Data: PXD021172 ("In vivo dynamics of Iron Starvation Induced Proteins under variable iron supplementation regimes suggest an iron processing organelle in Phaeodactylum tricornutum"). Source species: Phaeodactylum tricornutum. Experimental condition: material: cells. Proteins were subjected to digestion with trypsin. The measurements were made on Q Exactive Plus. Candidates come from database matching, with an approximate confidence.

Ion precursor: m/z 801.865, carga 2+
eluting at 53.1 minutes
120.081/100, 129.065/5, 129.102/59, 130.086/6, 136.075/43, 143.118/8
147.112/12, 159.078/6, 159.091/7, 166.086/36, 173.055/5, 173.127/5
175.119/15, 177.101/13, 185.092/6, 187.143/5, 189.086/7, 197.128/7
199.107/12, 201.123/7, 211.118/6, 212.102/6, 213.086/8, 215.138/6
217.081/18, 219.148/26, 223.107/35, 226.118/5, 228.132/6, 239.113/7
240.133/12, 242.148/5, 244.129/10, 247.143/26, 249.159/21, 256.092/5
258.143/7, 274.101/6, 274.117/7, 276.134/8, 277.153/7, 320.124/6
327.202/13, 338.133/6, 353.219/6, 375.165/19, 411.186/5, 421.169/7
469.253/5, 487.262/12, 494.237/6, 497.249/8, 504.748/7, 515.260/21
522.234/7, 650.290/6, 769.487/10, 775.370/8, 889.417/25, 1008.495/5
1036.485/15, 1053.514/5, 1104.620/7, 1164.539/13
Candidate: LYTHPYNFQTDGF
Conf.: confident
Could also be: none found
Formula: C76H99N17O22
Intensity explained: 56%
Bonds covered: 9 of 12
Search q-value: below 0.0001
Measured neutral mass: 1601.715 Da
Order taken from the database: L1-Y2, T3-H4, P5-Y6
Fragment annotation: 166.086 -> y1; 223.107 -> y2; 338.133 -> y3; 277.153 -> b2; 515.260 -> b4; 775.370 -> b6; 889.417 -> b7; 1036.485 -> b8; 1164.539 -> b9; 320.124 -> y3-H2O; 421.169 -> y4-H2O; 497.249 -> b4-H2O; 249.159 -> a2; 487.262 -> a4; 1008.495 -> a8; 173.055 -> internal-DG; 189.086 -> internal-TD-CO; 211.118 -> internal-TH-CO; 217.081 -> internal-TD; 239.113 -> internal-TH; 256.092 -> internal-TDG-H2O; 274.101 -> internal-TDG; 276.134 -> internal-FQ; 375.165 -> internal-PYN; 522.234 -> internal-PYNF; 650.290 -> internal-PYNFQ; 120.081 -> Imm-F; 136.075 -> Imm-Y